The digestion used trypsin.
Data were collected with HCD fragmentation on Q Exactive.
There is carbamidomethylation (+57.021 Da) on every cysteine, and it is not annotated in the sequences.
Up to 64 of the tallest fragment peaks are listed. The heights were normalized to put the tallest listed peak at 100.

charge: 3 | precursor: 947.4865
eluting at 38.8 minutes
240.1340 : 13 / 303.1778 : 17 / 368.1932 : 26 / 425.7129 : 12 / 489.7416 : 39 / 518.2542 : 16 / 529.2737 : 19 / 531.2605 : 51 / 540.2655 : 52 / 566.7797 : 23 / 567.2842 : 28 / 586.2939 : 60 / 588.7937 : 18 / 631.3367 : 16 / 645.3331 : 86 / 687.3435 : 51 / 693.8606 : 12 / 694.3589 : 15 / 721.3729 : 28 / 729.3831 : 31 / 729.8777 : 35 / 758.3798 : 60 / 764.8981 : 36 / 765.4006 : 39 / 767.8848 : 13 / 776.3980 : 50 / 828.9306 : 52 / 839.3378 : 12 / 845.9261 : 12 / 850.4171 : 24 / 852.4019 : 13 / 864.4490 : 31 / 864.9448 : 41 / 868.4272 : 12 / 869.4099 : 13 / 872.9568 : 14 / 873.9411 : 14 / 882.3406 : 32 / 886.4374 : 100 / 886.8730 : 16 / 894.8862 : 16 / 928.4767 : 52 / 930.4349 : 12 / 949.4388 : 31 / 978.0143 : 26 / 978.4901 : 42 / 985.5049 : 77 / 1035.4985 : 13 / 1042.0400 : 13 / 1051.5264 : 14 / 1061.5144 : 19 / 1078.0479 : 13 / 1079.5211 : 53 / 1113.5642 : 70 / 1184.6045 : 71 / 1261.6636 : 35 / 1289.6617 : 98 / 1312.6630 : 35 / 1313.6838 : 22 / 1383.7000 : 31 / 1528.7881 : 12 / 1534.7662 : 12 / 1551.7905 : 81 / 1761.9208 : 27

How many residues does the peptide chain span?
The peptide has 28 residues.

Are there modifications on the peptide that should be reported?
No reportable modification.

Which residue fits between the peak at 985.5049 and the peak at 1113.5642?
The distance between the peaks is 128.0593, which fits the residue mass of glutamine (Q), 128.0586.

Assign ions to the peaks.
m/z 303.1778: y3
m/z 529.2737: y5
m/z 586.2939: y6
m/z 687.3435: y7
m/z 758.3798: y8
m/z 886.4374: y9
m/z 985.5049: y10
m/z 1113.5642: y11
m/z 1184.6045: y12
m/z 1312.6630: y13
m/z 1383.7000: y14
m/z 1551.7905: y16
m/z 776.3980: y16 2+
m/z 1761.9208: y18
m/z 721.3729: b7
m/z 850.4171: b8
m/z 425.7129: b8 2+
m/z 489.7416: b9 2+
m/z 1079.5211: b10
m/z 540.2655: b10 2+
m/z 588.7937: b11 2+
m/z 1289.6617: b12
m/z 645.3331: b12 2+
m/z 693.8606: b13 2+
m/z 729.3831: b14 2+
m/z 1528.7881: b15
m/z 764.8981: b15 2+
m/z 828.9306: b16 2+
m/z 864.4490: b17 2+
m/z 928.4767: b18 2+
m/z 978.0143: b19 2+
m/z 1042.0400: b20 2+
m/z 868.4272: y9-H2O
m/z 869.4099: y9-NH3
m/z 1534.7662: y16-NH3
m/z 767.8848: y16-NH3 2+
m/z 872.9568: y18-NH3 2+
m/z 567.2842: b6-NH3
m/z 1061.5144: b10-H2O
m/z 531.2605: b10-H2O 2+
m/z 1051.5264: a10
m/z 1261.6636: a12
m/z 240.1340: internal PAA
m/z 368.1932: internal PAAQ
m/z 694.3589: b13 2+ isotope
m/z 765.4006: b15 2+ isotope
m/z 864.9448: b17 2+ isotope

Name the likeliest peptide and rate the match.
RAEGLGHEQTPLPAAQAQVQATGPEAGR (firm, 99%)

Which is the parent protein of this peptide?
Microtubule-associated protein 6 (MAP6, Q96JE9, Homo sapiens), residues 250 to 277.

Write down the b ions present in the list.
b7, b8, b9, b10, b11, b12, b13, b14, b15, b16, b17, b18, b19 and b20.

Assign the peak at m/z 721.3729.
Identity of m/z 721.3729: b7 - the first 7 residues (RAEGLGH), charge 1+.